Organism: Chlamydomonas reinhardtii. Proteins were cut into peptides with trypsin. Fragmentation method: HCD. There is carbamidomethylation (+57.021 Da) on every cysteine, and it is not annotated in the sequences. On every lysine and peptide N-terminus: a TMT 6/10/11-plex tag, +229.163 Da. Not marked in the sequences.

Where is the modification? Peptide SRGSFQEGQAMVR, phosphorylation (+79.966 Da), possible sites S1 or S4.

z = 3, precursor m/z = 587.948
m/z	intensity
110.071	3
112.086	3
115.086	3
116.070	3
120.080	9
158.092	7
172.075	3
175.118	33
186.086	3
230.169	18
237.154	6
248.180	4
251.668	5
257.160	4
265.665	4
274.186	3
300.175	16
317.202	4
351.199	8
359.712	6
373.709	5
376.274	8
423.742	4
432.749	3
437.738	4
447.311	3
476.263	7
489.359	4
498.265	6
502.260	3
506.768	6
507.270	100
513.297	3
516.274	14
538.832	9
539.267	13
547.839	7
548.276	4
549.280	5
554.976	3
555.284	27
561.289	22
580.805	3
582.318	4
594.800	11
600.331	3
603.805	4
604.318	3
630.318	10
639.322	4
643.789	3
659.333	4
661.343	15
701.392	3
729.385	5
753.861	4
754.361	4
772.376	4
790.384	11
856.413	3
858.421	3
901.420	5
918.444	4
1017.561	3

ion(s): b2++ at 237.154, b3++ at 265.665 and b1 at 317.202 | fits: S4 | does not fit: S1. With the modification at S4, the peptide reads SRGS[+79.9663]FQEGQAMVR.

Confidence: 99%
Fragment assignments:
  175.118 y1 +R
  274.186 y2 +V
  476.263 y4 +AM
  604.318 y5 +Q
  661.343 y6 +G
  790.384 y7 +E
  918.444 y8 +Q
  317.202 b1 +S
  237.154 b2++ +R
  265.665 b3++ +G
  643.789 b9++
  158.092 y1-NH3
  257.160 y2-NH3
  772.376 y7-H2O
  901.420 y8-NH3
  513.297 b3-NH3
  300.175 b4-H3PO4++
  373.709 b5-H3PO4++
  437.738 b6-H3PO4++
  502.260 b7-H3PO4++
  594.800 b9-H3PO4++
  630.318 b10-H3PO4++
  555.284 precursor-H3PO4+++
  112.086 immonium R-NH3
  120.080 immonium F
  230.169 tag ion